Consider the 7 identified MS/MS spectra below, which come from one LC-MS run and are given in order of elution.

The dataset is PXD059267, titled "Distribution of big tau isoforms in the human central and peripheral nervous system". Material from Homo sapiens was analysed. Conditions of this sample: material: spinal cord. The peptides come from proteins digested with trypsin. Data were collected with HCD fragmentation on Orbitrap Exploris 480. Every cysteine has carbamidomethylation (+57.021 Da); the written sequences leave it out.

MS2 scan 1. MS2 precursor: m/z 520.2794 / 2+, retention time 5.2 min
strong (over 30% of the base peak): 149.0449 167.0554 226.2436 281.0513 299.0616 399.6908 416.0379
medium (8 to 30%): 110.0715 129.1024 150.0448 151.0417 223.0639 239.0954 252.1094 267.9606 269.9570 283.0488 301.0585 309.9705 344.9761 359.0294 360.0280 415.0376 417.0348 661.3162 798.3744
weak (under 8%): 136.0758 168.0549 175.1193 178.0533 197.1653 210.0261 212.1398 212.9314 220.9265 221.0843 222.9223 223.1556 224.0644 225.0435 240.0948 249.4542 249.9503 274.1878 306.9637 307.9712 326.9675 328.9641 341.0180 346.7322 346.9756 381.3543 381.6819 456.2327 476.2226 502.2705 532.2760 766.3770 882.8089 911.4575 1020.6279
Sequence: KIHEEEVR
P(correct): 0.99
Competing matches: none found
Precursor mass error: -1.5 ppm | Bonds covered: 6 of 7 | Source protein: Glial fibrillary acidic protein (GFAP, P14136) | Protein's organism: Homo sapiens | Order not shown by the fragments: none
Ions assigned:
mz,ion
110.0715,imm. H
175.1193,y1
274.1878,y2
399.6908,y6++
456.2327,y7++
532.2760,y4
661.3162,y5
766.3770,b6
798.3744,y6
911.4575,y7

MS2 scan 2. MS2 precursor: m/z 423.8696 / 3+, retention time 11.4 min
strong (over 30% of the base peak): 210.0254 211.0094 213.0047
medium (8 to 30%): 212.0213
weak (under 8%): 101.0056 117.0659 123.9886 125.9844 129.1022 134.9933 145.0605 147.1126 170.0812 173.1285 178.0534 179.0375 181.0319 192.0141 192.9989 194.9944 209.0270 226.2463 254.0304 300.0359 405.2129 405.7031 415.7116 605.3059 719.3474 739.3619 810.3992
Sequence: GSDSIAYDKGEK
P(correct): 0.90
Competing matches: none found
Precursor mass error: -1.2 ppm | Bonds covered: 4 of 11 | Source protein: Alpha-adducin (ADD1, P35611) | Protein's organism: Homo sapiens | Order not shown by the fragments: G1-S2, D3-I5, Y7-E11
Ions assigned:
mz,ion
117.0659,a2
129.1022,y1-H2O
145.0605,b2
147.1126,y1
405.7031,y7++
739.3619,y6
810.3992,y7

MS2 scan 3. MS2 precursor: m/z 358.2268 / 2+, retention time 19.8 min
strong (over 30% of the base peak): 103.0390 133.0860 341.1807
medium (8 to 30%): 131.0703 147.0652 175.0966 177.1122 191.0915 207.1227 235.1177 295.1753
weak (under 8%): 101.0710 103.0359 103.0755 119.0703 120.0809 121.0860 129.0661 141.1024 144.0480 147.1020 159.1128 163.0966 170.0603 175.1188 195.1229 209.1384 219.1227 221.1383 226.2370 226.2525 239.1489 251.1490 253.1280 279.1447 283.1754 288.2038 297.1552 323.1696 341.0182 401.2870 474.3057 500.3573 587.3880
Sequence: GASVIIR
P(correct): 0.90
Competing matches: none found
Precursor mass error: +0.3 ppm | Bonds covered: 5 of 6 | Order not shown by the fragments: G1-A2
Ions assigned:
mz,ion
101.0710,a2
129.0661,b2
175.1188,y1
288.2038,y2
297.1552,b4-H2O
401.2870,y3
500.3573,y4
587.3880,y5

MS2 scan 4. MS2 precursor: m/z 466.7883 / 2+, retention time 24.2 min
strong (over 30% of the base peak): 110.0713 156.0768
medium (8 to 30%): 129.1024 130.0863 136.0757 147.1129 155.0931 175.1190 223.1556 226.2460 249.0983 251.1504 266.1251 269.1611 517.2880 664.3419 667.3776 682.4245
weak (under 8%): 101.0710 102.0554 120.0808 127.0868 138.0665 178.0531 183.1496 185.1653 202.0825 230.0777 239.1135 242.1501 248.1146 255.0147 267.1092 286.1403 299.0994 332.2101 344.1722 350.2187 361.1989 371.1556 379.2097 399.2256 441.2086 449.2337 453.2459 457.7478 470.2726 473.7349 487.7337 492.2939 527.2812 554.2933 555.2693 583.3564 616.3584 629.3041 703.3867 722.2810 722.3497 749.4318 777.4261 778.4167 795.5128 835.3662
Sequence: HLVLPPTR
P(correct): 0.99
Competing matches: none found
Precursor mass error: +1.8 ppm | Bonds covered: 5 of 7 | Source protein: 5'(3')-deoxyribonucleotidase, cytosolic type (NT5C, Q8TCD5) | Protein's organism: Homo sapiens | Order not shown by the fragments: P5-T7
Ions assigned:
mz,ion
110.0713,imm. H
175.1190,y1
223.1556,a2
251.1504,b2
332.2101,b3-H2O
350.2187,b3
453.2459,y4-NH3
470.2726,y4
583.3564,y5
682.4245,y6
795.5128,y7

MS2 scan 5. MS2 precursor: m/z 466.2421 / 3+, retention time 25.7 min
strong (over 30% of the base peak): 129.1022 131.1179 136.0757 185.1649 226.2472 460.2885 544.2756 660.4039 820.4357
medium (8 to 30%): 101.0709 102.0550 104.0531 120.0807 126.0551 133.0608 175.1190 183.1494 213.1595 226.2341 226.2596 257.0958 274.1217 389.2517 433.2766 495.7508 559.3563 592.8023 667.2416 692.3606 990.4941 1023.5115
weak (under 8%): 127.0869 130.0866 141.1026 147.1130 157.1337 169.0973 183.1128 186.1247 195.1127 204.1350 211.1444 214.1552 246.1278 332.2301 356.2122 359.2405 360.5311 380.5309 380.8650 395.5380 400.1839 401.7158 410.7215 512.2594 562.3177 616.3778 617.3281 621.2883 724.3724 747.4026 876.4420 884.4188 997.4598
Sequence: YPLFEGQETGKK
P(correct): 0.90
Competing matches: none found
Precursor mass error: +0.7 ppm | Bonds covered: 8 of 11 | Source protein: Glycine--tRNA ligase (GARS1, P41250) | Protein's organism: Homo sapiens | Order not shown by the fragments: P2-L3, G6-Q7, G10-K11
Ions assigned:
mz,ion
101.0709,imm. Q
102.0550,imm. E
120.0807,imm. F
129.1022,y1-H2O
130.0866,y1-NH3
136.0757,imm. Y
147.1130,y1
332.2301,y3
433.2766,y4
512.2594,y9++
562.3177,y5
617.3281,y11++
747.4026,y7
876.4420,y8
1023.5115,y9

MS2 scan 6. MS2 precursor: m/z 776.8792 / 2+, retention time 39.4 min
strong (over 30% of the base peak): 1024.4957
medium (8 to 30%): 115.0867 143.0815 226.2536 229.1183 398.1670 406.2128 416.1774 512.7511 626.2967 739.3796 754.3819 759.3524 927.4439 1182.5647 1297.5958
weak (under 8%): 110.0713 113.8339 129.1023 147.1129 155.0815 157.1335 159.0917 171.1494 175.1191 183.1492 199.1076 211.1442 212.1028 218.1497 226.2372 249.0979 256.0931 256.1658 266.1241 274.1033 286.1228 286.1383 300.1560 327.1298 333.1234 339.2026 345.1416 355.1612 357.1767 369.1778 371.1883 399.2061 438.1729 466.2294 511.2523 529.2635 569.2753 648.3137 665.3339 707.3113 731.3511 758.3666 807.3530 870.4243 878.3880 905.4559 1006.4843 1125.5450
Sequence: AALDGTPGMIGYGMAK
P(correct): 0.99
Competing matches: none found
Precursor mass error: +0.8 ppm | Bonds covered: 12 of 15 | Source protein: Dihydropteridine reductase (QDPR, P09417) | Protein's organism: Homo sapiens | Order not shown by the fragments: P7-G8, G13-M14
Ions assigned:
mz,ion
115.0867,a2
129.1023,y1-H2O
143.0815,b2
147.1129,y1
155.0815,internal PG
199.1076,internal TP
218.1497,y2
229.1183,internal LD
256.0931,internal DGT-H2O
256.1658,b3
274.1033,internal DGT
286.1228,internal PGM
286.1383,internal LDG
300.1560,internal ALD
357.1767,internal ALDG
371.1883,b4
399.2061,internal PGMI
406.2128,y4
511.2523,b6-H2O
512.7511,y10++
529.2635,b6
569.2753,y5
626.2967,y6
739.3796,y7
870.4243,y8
1024.4957,y10
1125.5450,y11
1182.5647,y12
1297.5958,y13

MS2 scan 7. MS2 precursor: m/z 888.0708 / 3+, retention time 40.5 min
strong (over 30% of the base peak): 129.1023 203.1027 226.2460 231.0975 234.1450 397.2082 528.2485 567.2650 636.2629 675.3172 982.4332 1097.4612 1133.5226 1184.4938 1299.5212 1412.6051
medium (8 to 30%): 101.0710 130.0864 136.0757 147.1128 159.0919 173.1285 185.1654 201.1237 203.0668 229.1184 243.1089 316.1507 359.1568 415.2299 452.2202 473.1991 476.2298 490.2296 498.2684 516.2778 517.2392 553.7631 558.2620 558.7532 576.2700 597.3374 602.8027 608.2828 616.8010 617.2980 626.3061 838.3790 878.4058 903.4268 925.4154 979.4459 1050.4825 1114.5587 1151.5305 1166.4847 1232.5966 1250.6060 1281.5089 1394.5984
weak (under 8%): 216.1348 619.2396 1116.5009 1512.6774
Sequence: TEQNYKNTATVLDSDGSYFMYSK
P(correct): 0.99
Competing matches: none found
Precursor mass error: +0.0 ppm | Bonds covered: 20 of 22 | Order not shown by the fragments: T1-E2, K6-N7
Ions assigned:
mz,ion
101.0710,imm. Q
129.1023,y1-H2O
130.0864,y1-NH3
136.0757,imm. Y
147.1128,y1
173.1285,internal TV-CO
201.1237,internal TV
203.0668,internal DS
203.1027,a2
216.1348,y2-H2O
229.1184,internal LD
231.0975,b2
234.1450,y2
243.1089,internal QN
316.1507,internal LDS
359.1568,b3
397.2082,y3
415.2299,internal KNTA
473.1991,b4
490.2296,b8++
528.2485,y4
567.2650,b10-H2O++
576.2700,b10++
616.8010,b11-H2O++
617.2980,b11-H2O++ isotope
619.2396,b5-NH3
636.2629,b5
675.3172,y5
838.3790,y6
878.4058,b7
925.4154,y7
979.4459,b8
982.4332,y8
1050.4825,b9
1097.4612,y9
1151.5305,b10
1166.4847,y10-H2O
1184.4938,y10
1232.5966,b11-H2O
1250.6060,b11
1281.5089,y11-H2O
1299.5212,y11
1394.5984,y12-H2O
1412.6051,y12